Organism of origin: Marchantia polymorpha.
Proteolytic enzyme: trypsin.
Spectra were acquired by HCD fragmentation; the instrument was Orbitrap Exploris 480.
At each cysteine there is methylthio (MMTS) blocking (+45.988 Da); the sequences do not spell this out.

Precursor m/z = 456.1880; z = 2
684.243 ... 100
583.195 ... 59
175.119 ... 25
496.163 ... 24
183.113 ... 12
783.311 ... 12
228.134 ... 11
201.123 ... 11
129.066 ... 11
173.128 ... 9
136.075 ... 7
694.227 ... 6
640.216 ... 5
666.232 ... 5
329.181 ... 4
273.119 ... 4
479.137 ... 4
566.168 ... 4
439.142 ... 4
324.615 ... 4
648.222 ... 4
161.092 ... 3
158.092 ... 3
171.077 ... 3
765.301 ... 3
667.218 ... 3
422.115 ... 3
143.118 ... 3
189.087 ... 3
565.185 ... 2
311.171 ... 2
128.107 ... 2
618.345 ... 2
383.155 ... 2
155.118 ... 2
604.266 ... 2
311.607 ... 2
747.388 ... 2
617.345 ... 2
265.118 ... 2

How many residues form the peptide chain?
The peptide has 9 residues.

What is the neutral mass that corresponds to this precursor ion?
Taking the proton mass 1.00728 off the m/z and then multiplying by 2 gives 910.361 Da.

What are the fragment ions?
175.119 -> y1 | 439.142 -> y3 | 496.163 -> y4 | 583.195 -> y5 | 684.243 -> y6 | 783.311 -> y7 | 129.066 -> b2 | 228.134 -> b3 | 329.181 -> b4 | 158.092 -> y1-NH3 | 273.119 -> y2-NH3 | 422.115 -> y3-NH3 | 479.137 -> y4-NH3 | 565.185 -> y5-H2O | 566.168 -> y5-NH3 | 666.232 -> y6-H2O | 667.218 -> y6-NH3 | 765.301 -> y7-H2O | 383.155 -> y7-H2O^2 | 311.171 -> b4-H2O | 161.092 -> TS-CO internal | 171.077 -> TS-H2O internal | 173.128 -> VT-CO internal | 183.113 -> VT-H2O internal | 189.087 -> TS internal | 201.123 -> VT internal

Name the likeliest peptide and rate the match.
GAVTSGCDR, 99%

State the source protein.
Sucrose-phosphate synthase (Mp_3g02650, A0AAF6AWS0), residues 1053 to 1061 (not unique: other genes encoding it, 1).

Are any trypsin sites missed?
Zero.